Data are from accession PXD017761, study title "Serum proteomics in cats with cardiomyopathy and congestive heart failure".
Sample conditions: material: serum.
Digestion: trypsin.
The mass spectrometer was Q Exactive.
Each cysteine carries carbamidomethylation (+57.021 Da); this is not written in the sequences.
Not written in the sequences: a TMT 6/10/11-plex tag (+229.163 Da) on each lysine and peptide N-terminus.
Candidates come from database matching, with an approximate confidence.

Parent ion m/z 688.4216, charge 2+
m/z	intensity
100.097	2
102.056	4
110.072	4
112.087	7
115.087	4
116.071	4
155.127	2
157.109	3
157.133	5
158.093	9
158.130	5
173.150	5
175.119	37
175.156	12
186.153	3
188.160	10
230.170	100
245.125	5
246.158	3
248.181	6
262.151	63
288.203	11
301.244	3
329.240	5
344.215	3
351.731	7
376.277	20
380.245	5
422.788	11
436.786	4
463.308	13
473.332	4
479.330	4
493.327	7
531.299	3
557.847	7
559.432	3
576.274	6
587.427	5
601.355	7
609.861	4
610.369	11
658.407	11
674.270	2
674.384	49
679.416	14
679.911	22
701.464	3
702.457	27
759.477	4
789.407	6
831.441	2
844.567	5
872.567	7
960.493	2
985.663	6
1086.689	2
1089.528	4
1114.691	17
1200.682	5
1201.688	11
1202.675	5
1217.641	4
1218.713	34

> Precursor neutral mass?
1374.829 Da. Working: subtract the proton mass 1.00728 from the m/z, then multiply by 2.

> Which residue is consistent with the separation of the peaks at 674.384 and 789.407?
Gap of 115.023 observed, consistent with residue mass 115.027 for aspartate (D).

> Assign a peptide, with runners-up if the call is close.
KDGILESR
Probability: 99%

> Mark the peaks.
102.056 [Imm-E], 112.087 [Imm-R-NH3], 157.109 [y1-H2O+], 158.093 [y1-NH3+], 175.119 [y1+], 230.170 [tag ion], 245.125 [y2-NH3+], 262.151 [y2+], 436.786 [b4++], 493.327 [b5++], 557.847 [b6++], 559.432 [a1+], 587.427 [b1+], 674.384 [y6+], 679.416 [prec-H2O++], 679.911 [prec-NH3++], 702.457 [b2+], 759.477 [b3+], 789.407 [y7+], 844.567 [a4+], 872.567 [b4+], 1086.689 [a6+], 1114.691 [b6+]